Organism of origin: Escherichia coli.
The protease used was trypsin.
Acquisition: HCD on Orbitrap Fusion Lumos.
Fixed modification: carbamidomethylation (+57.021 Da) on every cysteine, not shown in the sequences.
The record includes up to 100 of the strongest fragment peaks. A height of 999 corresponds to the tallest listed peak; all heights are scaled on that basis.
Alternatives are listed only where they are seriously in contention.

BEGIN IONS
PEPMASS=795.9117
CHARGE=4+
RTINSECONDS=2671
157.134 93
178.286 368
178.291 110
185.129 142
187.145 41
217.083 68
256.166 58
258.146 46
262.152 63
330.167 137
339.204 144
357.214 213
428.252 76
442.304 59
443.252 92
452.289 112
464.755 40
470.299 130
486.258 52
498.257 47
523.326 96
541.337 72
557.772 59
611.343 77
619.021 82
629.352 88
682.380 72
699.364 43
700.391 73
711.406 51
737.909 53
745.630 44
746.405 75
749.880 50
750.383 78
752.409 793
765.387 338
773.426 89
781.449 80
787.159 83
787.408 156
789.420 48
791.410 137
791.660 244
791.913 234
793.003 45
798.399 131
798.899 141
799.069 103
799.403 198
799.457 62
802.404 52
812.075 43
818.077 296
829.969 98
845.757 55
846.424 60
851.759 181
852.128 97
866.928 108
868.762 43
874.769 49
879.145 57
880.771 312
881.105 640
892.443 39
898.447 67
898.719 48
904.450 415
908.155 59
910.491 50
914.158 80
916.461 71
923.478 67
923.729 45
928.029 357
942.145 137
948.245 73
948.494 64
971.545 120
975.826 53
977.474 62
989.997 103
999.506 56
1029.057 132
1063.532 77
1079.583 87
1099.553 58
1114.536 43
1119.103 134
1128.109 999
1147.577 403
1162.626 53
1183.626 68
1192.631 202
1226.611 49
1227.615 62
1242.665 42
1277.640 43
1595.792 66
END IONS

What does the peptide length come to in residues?
It contains 31 residues.

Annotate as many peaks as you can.
y2 +SR: 262.15
y9: 977.47
y10 +H: 1114.54
y10^2: 557.77
y11 +L: 1227.62
y14^2 +AEA: 749.88
y15 +P: 1595.79
y15^2: 798.40
y16^2 +H: 866.93
y17^2 +V: 916.46
y18^2 +F: 990.00
y19^2 +F: 1063.53
y21^2 +PA: 1147.58
y21^3: 765.39
y22^3 +T: 799.07
y23^2 +G: 1226.61
y23^3: 818.08
y24^3 +T: 851.76
y25^3 +S: 880.77
y26^3 +A: 904.45
y27^3 +L: 942.15
y28^3 +T: 975.83
y29^3 +A: 999.51
b2 +IA: 185.13
b3 +A: 256.17
b4 +T: 357.21
b5 +L: 470.30
b6 +A: 541.34
b4-18: 339.20
b5-18: 452.29
b6-18: 523.33
b8-18: 711.41
a2: 157.13
a5: 442.30
parent-18^4: 791.41
parent-17^4: 791.66
int PAFFVH: 699.36
y14^2 13C: 750.38
parent-17^4 13C: 791.91
y15^2 13C: 798.90
y22^3 13C: 799.40
y25^3 13C: 881.11

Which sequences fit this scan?
1. IAATLASTGTPAFFVHPAEALHGDLGMIESR [99%]
Probably co-isolated: TDLISVAVEPTDSPVIAQALAGEEIKPGPHK (4+), giving b2 217.08, b3 330.17, b4 443.25, b6 629.35, b7 700.39, b8 799.46, y11 1162.63